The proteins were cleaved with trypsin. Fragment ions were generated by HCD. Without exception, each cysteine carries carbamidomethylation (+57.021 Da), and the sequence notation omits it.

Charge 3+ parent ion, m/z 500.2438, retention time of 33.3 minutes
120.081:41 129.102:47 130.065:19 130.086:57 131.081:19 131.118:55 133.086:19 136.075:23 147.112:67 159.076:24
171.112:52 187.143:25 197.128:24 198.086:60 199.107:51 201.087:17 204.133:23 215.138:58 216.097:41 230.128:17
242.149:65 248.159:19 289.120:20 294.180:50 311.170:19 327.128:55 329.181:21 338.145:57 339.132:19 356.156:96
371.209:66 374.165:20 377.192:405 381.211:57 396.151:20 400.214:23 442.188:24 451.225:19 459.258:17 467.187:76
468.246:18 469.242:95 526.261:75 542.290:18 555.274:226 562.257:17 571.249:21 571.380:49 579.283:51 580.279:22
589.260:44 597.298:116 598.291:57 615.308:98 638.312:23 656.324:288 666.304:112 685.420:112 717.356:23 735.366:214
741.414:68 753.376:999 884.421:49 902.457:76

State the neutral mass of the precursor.
Applying (m/z − 1.00728) × 3 yields 1497.710 Da.

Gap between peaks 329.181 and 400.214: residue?
Gap: 71.033 | Match: alanine (A) | Residue mass: 71.037

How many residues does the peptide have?
Residues: 15.

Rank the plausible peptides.
LQSAGSAMPTSSSFK (almost certain, 99%)

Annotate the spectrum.
753.38 y7, 377.19 y7 2+, 656.32 y6, 555.27 y5, 735.37 y7-H2O, 597.30 b7-H2O, 615.31 b7, 526.26 b6-H2O, 147.11 y1, 242.15 b2, 198.09 int. QS-H2O, 381.21 y3, 130.09 y1-NH3, 171.11 int. PT-CO, 199.11 int. PT, 294.18 y2, 884.42 y8, 129.10 y1-H2O, 216.10 int. QS, 120.08 immonium F, 159.08 int. SA, 400.21 b4, 638.31 y6-H2O, 329.18 b3, 311.17 b3-H2O, 131.08 int. SA-CO, 468.25 y4

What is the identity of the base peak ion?
What appears at m/z 753.376 is y7, namely the last 7 residues (PTSSSFK), charge 1+.

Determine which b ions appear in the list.
b2, b3, b4 and b7.